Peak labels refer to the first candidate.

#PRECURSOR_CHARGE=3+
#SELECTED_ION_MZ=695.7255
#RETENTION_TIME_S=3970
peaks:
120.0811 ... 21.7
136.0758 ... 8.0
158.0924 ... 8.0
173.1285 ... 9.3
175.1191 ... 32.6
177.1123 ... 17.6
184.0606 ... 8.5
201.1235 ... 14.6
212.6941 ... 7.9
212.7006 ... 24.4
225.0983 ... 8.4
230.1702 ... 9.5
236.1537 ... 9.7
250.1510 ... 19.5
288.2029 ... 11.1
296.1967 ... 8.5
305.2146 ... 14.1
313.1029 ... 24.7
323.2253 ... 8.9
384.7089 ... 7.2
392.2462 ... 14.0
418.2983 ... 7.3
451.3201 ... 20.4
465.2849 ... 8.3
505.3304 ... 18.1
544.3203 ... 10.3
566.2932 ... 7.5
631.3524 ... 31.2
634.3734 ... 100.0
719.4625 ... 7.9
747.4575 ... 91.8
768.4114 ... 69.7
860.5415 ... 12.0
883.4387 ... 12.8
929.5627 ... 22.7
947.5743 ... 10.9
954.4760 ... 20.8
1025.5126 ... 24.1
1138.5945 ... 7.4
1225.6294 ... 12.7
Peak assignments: 634.37 [b3] | 747.46 [b4] | 768.41 [y7] | 175.12 [y1] | 631.35 [y6] | 1025.51 [y10] | 929.56 [b6-H2O] | 954.48 [y9] | 505.33 [b2] | 201.12 [internal-IS] | 305.21 [cleaved tag] | 392.25 [b1] | 883.44 [y8] | 1225.63 [y12] | 860.54 [b5] | 288.20 [y2] | 947.57 [b6] | 544.32 [y5] | 173.13 [internal-IS-CO] | 225.10 [internal-HS] | 158.09 [y1-NH3] | 719.46 [a4] | 1138.59 [y11] | 384.71 [y7^2]
Interpretation: (+304.21)-SLELISIAADHSNAAIR
ID confidence: high, 99%
Monoisotopic mass: 2084.1551 Da; Bond coverage: 14 of 16; From protein: FYVE, RhoGEF and PH domain-containing protein 3 (Fgd3, A6J6W8); Precursor neutral mass: 2084.155 Da

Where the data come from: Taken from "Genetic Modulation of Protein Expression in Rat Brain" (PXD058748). Organism of origin: Rattus norvegicus. Conditions of this sample: material: whole brain. Peptides were generated by digestion with trypsin. Instrument: Orbitrap Fusion; fragmentation: HCD.